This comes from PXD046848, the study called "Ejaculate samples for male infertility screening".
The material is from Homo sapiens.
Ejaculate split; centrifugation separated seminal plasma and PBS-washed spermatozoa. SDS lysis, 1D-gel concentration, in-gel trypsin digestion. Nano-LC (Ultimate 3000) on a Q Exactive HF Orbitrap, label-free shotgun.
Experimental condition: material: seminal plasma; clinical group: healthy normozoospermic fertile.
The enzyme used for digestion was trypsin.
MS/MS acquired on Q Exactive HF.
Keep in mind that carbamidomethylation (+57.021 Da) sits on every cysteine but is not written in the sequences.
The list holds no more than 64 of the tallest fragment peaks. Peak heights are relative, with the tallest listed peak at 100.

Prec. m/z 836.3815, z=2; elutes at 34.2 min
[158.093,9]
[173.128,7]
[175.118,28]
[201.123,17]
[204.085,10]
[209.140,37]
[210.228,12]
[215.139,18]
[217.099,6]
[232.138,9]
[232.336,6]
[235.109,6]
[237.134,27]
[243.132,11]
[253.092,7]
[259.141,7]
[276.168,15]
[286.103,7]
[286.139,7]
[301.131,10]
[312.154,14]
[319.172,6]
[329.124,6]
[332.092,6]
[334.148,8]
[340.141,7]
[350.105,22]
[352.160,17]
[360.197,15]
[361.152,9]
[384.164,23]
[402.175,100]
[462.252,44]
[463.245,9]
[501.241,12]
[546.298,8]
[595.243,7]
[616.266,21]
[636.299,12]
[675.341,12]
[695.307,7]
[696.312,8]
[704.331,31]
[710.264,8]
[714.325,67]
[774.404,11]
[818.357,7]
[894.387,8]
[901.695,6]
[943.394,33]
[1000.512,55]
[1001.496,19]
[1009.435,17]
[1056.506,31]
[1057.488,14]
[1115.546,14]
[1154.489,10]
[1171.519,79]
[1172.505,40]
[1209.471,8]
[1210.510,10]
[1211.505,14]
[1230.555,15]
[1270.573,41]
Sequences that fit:
- TYHVDINDHDWTR [0.99]
Modified residues: none
Calculated mass: 1670.7437 Da
Share of listed intensity explained: 59%
Bond coverage: 9 of 12
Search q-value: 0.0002
Organism: Homo sapiens
Precursor neutral mass: 1670.748 Da
Stretches of unproven order: T1-Y2, N7-D8, H9-D10
Assigned peaks: 158.093 = y1-NH3, 175.118 = y1, 209.140 = internal-HV-CO, 237.134 = internal-HV, 253.092 = internal-DH, 259.141 = y2-NH3, 276.168 = y2, 301.131 = internal-YH, 352.160 = internal-HVD, 384.164 = b3-H2O, 402.175 = b3, 462.252 = y3, 501.241 = b4, 616.266 = b5, 695.307 = y11-H2O²⁺, 696.312 = y5-H2O, 704.331 = y11²⁺, 714.325 = y5, 943.394 = y7, 1056.506 = y8, 1154.489 = y9-NH3, 1171.519 = y9, 1210.510 = b10, 1211.505 = b10 13C, 1270.573 = y10